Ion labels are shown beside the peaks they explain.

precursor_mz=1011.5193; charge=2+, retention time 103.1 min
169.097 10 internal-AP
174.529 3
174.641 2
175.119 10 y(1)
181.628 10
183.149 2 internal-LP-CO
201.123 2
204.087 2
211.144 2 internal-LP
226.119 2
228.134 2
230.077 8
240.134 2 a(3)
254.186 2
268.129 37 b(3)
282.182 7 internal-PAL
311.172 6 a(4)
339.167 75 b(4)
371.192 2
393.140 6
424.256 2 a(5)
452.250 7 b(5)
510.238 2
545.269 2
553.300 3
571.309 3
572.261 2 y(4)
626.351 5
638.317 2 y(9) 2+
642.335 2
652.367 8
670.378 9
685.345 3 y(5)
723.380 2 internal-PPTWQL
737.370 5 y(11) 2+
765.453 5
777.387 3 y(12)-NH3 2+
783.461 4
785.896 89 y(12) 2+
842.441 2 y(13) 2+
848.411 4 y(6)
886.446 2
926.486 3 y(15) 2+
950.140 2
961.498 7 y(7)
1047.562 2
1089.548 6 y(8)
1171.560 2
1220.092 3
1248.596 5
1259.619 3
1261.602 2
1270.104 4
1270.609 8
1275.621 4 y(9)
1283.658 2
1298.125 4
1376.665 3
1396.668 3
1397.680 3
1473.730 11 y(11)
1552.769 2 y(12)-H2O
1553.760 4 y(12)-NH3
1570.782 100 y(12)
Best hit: [Acetyl]-GAPALPPTWQLYLMEHR
Reliability: 99%
Alternative assignments: n/a
Modified residues: acetylation on the N-terminus | Chemical formula: C94H140N24O24S | Theoretical neutral mass: 2021.0193 Da | Precursor error: +2.3 ppm | Share of listed intensity explained: 76% | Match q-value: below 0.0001 | Residues whose order the peaks leave open: G1-A2, P7-T8, M14-H16

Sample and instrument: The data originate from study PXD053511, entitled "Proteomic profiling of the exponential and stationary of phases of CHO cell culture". Material from Cricetulus griseus was analysed. Conditions of this sample: strain: CHO-K1GS (non-antibody producing); material: cell pellet; medium: CD FortiCHO with 4 mM L-glutamine; treatment: cycloheximide before harvest; dose: 100 µg/ml for 5 min; time: 96 h (exponential phase). Cleaved with trypsin. Fragmentation: HCD; instrument: Orbitrap Eclipse.